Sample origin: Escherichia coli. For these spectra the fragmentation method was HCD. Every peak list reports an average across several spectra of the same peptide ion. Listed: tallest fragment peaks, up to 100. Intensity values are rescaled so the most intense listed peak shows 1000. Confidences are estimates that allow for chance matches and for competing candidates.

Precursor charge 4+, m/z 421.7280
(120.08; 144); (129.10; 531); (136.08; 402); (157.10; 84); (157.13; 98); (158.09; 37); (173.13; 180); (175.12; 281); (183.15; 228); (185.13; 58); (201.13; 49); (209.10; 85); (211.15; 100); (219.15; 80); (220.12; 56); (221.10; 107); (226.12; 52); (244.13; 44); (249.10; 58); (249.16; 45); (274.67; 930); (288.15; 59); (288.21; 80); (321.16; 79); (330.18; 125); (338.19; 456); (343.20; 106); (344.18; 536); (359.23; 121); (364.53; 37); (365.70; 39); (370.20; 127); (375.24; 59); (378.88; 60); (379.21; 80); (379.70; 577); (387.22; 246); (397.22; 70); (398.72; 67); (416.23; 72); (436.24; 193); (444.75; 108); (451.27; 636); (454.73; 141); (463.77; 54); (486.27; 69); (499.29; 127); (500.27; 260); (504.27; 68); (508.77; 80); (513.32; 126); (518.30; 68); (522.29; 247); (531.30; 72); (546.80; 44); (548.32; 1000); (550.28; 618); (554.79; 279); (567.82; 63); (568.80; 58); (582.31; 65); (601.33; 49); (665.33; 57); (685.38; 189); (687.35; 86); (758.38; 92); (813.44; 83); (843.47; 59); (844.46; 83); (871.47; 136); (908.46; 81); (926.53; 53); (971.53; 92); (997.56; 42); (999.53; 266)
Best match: RMVYHALQHPLYR [firm, 99%]
PTMs: none
Monoisotopic mass: 1682.8827 Da
Share of listed intensity explained: 73%
Bond coverage: 11 of 12
Protein: Citrate lyase subunit beta (citE, P0A9I1)
Location: 57-69
Taxon: Escherichia coli
Annotated peaks:
548.32,y4
274.67,y4++
451.27,y3
550.28,b4
379.70,b6++
344.18,b5++
338.19,y2
136.08,imm Y
175.12,y1
999.53,b8
500.27,b8++
522.29,a4
387.22,b3
183.15,internal PL-CO
436.24,b7++
685.38,y5
871.47,b7
499.29,y8++
359.23,a3
343.20,y5++
211.15,internal PL
157.13,internal AL-CO
971.53,a8
758.38,b6
687.35,b5
209.10,internal HA
813.44,y6
379.21,internal LQH
321.16,y2-NH3
531.30,y4-NH3
398.72,y6-NH3++
567.82,y9++
378.88,y9+++
843.47,a7
288.15,b2
185.13,internal AL
568.80,b9++
463.77,y7++
926.53,y7
997.56,y8
158.09,y1-NH3